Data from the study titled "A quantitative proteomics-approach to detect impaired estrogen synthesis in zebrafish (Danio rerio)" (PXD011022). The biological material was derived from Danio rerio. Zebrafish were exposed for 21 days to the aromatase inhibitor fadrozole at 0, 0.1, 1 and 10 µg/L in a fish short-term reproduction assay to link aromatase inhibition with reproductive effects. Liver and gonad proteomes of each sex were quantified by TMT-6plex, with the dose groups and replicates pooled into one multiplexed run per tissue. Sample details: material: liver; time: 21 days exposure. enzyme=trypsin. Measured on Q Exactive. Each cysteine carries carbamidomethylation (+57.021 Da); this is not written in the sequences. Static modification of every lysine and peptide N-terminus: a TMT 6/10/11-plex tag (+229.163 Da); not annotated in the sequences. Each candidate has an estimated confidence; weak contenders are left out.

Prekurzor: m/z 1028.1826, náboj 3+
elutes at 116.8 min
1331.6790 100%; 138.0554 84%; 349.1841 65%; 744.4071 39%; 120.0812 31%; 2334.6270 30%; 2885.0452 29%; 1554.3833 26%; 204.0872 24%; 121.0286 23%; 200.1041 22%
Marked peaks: 1331.6790 = y13, 349.1841 = y3, 744.4071 = b5, 120.0812 = immonium F, 200.1041 = internal AQ
Top hit: NTGELFAQAAVEQYPSSVVEAVVDSSR (60%)
Observed mass: 3081.526 Da